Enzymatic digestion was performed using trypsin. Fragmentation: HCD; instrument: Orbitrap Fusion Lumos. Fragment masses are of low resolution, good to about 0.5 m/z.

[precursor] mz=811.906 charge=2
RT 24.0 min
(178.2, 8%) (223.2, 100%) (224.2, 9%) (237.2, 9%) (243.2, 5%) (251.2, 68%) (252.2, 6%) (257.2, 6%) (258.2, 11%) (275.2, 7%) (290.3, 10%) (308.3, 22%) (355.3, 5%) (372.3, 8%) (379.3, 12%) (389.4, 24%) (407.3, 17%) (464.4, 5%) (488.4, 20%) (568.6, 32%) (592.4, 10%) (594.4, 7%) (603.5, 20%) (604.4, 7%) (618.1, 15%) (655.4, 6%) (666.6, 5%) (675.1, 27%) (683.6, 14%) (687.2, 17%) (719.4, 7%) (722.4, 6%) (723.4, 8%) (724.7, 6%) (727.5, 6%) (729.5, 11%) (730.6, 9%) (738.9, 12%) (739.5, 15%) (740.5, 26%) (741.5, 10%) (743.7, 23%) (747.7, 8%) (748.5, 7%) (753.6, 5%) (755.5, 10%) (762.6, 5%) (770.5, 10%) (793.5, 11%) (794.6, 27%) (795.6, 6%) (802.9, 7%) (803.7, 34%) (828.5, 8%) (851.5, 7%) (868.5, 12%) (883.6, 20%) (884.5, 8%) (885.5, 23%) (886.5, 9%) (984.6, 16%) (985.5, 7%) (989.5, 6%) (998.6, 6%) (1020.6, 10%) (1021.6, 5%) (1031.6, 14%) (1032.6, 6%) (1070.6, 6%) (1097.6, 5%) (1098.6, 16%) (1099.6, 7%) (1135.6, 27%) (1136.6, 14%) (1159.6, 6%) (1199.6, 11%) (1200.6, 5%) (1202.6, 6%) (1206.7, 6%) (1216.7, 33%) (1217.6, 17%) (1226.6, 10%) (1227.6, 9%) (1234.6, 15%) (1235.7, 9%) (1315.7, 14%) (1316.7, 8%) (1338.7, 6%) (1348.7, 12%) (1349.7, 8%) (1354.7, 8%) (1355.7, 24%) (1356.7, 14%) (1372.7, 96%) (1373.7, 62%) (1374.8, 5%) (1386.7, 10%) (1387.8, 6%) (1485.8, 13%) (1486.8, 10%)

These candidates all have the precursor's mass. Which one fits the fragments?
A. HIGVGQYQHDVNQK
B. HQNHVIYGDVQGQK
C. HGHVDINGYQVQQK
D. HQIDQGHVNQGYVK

HIGVGQYQHDVNQK, listed as A. Counting the matched b and y ions gives 29 for A, 7 for B, 7 for C and 5 for D.

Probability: 0.99
Peak assignments: y2 (275.2); y4 (488.4); y5 (603.5); y6 (740.5); y7 (868.5); y8 (1031.6); y9 (1159.6); y10 (1216.7); y11 (1315.7); y12 (1372.7); y12++ (687.2); y13 (1485.8); y13++ (743.7); b2 (251.2); b3 (308.3); b4 (407.3); b5 (464.4); b6 (592.4); b7 (755.5); b8 (883.6); b9 (1020.6); b10 (1135.6); b10++ (568.6); b11 (1234.6); b11++ (618.1); b12 (1348.7); b12++ (675.1); y2-H2O (257.2); y2-NH3 (258.2); y3-NH3 (372.3); y6-H2O (722.4); y6-NH3 (723.4); y7-NH3 (851.5); y10-NH3 (1199.6); y12-H2O (1354.7); y12-NH3 (1355.7); b3-H2O (290.3); a2 (223.2); a4 (379.3); a7 (727.5); a11 (1206.7); b4-H2O or y3 (389.4); y5 iso1 (604.4); y6 iso1 (741.5); b8 iso1 (884.5); b9 iso1 (1021.6); y8 iso1 (1032.6); b10 iso1 (1136.6); y10-NH3 iso1 (1200.6); y10 iso1 (1217.6); b11 iso1 (1235.7); y11 iso1 (1316.7); b12 iso1 (1349.7); y12-NH3 iso1 (1356.7); y12 iso1 (1373.7); y13 iso1 (1486.8)